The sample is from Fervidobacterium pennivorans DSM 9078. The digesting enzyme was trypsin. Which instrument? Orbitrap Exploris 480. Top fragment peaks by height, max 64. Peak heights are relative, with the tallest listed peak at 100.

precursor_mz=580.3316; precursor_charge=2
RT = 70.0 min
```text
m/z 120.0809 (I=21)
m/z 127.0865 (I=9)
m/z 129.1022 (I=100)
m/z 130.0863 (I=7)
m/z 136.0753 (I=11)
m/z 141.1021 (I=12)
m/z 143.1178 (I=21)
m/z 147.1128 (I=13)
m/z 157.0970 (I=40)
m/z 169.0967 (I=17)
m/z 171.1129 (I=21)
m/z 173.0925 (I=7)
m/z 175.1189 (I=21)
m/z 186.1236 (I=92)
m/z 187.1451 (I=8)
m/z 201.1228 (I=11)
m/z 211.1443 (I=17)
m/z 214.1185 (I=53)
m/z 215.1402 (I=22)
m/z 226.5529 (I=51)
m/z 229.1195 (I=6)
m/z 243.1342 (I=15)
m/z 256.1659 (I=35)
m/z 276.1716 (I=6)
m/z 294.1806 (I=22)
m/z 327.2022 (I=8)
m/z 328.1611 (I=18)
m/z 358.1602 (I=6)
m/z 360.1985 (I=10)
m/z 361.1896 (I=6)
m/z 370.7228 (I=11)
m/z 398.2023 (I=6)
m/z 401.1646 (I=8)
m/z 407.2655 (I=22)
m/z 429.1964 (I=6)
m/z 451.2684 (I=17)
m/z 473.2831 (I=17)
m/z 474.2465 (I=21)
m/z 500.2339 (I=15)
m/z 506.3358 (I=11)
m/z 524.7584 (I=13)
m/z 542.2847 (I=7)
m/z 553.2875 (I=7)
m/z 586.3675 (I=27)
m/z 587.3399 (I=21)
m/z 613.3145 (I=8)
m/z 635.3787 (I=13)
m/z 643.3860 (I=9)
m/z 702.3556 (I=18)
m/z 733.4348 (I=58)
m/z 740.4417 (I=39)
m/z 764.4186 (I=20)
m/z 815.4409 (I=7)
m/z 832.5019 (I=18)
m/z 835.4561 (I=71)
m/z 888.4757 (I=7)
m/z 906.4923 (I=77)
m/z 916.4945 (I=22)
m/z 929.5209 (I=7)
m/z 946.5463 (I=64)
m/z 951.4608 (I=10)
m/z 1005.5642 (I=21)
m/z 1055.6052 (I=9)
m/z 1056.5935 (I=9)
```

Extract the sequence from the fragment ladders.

Precursor at m/z 580.3316 and 2+, hence neutral mass 1158.649 Da.

Reading the y ions from the C-terminus, with water plus a proton (19.018) as the start:
y1 175.1189: +156.1011 = R
y3 360.1985: +185.0796 = a gap that may be A + N, or G + Q (this step gives no order)
y4 473.2831: +113.0846 = L/I
y5 586.3675: +113.0844 = L/I
y6 733.4348: +147.0673 = F
y7 832.5019: +99.0671 = V
y8 946.5463: +114.0444 = N
From the last y ion to the intact peptide (MH+): 213.11 = a gap that may be G + R, or N + V (this step gives no order)

b ions: N-terminus first, starting mass one proton (1.007):
b2 214.1185: +213.1112 = a gap that may be G + R, or N + V (this step gives no order)
b3 328.1611: +114.0426 = N

What the steps support is [gap 213.1112]NVFLL[gap 185.0796]R; they leave the rest open. Each L may be isoleucine.

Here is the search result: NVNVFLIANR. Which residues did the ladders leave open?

NV weighs 213.111, for the gap of 213.1112.
AN weighs 185.080, for the gap of 185.0796.
Peptide mass: 1158.651 Da (calculated).

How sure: 0.99
Identified fragments: y1 (175.1189); y3 (360.1985); y4 (473.2831); y5 (586.3675); y6 (733.4348); y7 (832.5019); y8 (946.5463); b2 (214.1185); b3 (328.1611); y8-NH3 (929.5209); a2 (186.1236); int(NVF) (361.1896); F immonium (120.0809)
Probable second peptide in the scan: GVVAAEEVLFK [z=2] - y1 (147.1128); b2 (157.0970); b3 (256.1659); y2 (294.1806); b4 (327.2022); y3 (407.2655); y4 (506.3358); y5 (635.3787); y6 (764.4186); y7 (835.4561); y8 (906.4923); y9 (1005.5642)